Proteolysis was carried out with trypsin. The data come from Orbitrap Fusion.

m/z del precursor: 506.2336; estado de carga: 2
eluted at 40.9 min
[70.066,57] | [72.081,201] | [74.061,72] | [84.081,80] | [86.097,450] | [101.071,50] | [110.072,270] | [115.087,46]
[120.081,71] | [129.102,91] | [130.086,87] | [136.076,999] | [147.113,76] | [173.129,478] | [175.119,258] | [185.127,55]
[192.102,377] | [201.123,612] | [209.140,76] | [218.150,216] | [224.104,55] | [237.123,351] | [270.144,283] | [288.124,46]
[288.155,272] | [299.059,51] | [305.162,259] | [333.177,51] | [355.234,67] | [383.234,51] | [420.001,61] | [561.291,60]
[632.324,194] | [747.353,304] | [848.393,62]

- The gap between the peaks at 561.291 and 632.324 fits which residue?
  Taking the difference yields 71.033, in agreement with alanine (A), residue mass 71.037.

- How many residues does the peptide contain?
  Length: 9 residues.

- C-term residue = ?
  It is lysine (K).

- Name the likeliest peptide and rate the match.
  1. YTDALDDAK (secure)

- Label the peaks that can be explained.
  m/z 74.061: imm. T
m/z 84.081: imm. K-NH3
m/z 86.097: imm. L/I
m/z 129.102: y1-H2O
m/z 130.086: y1-NH3
m/z 136.076: imm. Y
m/z 147.113: y1
m/z 185.127: internal AL
m/z 201.123: y2-NH3
m/z 218.150: y2
m/z 237.123: a2
m/z 333.177: y3
m/z 561.291: y5
m/z 632.324: y6
m/z 747.353: y7
m/z 848.393: y8

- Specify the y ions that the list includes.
  y1, y2, y3, y5, y6, y7 and y8.

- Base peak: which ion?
  At m/z 136.076 the ion is imm. Y, which denotes the immonium ion of tyrosine.

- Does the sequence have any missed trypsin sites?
  Zero.

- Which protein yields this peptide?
  STI1 domain-containing protein (CHLRE_03g189950v5, A0A2K3DY96), residues 53 to 61.